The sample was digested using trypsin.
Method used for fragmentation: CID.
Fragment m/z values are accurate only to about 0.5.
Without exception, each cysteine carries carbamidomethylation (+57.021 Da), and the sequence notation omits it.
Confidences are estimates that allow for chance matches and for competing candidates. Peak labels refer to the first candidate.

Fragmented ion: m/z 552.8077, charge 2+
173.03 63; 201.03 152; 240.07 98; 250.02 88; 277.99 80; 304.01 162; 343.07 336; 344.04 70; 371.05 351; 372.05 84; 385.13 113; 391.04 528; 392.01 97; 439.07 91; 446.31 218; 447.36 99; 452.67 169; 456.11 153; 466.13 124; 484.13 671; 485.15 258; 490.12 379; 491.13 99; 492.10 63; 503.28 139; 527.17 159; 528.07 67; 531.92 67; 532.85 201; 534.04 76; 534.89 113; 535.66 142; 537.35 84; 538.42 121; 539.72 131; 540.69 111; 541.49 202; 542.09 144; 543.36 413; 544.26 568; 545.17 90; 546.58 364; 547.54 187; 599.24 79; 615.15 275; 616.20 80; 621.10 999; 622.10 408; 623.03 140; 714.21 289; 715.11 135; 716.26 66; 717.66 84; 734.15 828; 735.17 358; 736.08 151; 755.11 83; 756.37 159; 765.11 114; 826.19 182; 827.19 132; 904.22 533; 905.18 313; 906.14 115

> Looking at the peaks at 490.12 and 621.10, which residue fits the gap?
The gap equals 130.98 and corresponds to methionine (M), which has a residue mass of 131.04.

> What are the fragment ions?
304.01 is y2; 391.04 is y3; 490.12 is y4; 621.10 is y5; 734.15 is y6; 904.22 is y8; 452.67 is y8 2+; 503.28 is y9 2+; 201.03 is b2; 371.05 is b4; 484.13 is b5; 615.15 is b6; 714.21 is b7; 466.13 is b5-H2O; 173.03 is a2; 343.07 is a4; 456.11 is a5; 543.36 is parent-H2O 2+; 372.05 is b4 13C; 392.01 is y3 13C; 485.15 is b5 13C; 491.13 is y4 13C; 616.20 is b6 13C; 622.10 is y5 13C; 715.11 is b7 13C; 735.17 is y6 13C; 905.18 is y8 13C

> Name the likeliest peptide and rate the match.
VTGLIMVSER
Estimated probability: 99%
Alternative assignments: none in contention

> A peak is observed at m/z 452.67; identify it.
The annotation at m/z 452.67 is y8 2+, which stands for the last 8 residues (GLIMVSER), charge 2+.

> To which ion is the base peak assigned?
That's y5 at m/z 621.10, in other words the last 5 residues (MVSER), charge 1+.

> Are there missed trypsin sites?
No missed sites.